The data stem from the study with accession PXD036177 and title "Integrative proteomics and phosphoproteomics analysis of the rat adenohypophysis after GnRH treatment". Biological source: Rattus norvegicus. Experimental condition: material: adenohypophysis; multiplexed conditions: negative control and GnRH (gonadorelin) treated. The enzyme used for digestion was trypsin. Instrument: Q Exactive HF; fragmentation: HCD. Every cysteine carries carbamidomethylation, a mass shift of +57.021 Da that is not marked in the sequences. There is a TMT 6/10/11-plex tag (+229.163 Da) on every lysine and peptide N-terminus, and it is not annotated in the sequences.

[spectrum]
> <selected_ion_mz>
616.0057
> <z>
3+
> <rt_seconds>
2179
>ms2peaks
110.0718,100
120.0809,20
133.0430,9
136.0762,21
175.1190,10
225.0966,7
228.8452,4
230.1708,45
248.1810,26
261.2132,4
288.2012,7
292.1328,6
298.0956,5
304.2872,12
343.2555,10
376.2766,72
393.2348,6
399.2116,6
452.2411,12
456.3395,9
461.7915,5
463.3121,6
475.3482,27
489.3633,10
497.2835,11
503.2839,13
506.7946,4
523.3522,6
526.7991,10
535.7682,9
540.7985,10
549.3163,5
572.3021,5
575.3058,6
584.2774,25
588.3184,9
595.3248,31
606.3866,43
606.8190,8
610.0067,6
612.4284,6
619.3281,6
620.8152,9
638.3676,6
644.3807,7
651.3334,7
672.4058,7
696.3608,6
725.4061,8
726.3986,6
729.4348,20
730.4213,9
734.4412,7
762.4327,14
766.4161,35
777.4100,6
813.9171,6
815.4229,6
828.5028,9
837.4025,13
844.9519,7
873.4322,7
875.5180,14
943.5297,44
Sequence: ILSEGVDHCMVK (prob. 99%)
Mass error: +3.2 ppm | Matched intensity: 51% | Cleavages seen: 9 of 11 | Neutral mass: 1844.995 Da | Stretches of unproven order: S3-G5
Ion assignments: immonium H 110.07; immonium C(cam) 133.04; tag ion 230.17; internal HC 298.10; b1 343.26; y1 376.28; y5++ 452.24; b2 456.34; y2 475.35; b8++ 540.80; y3 606.39; precursor-H2O+++ 610.01; b9++ 620.82; b5 729.43; y4 766.42; b6 828.50; b7 943.53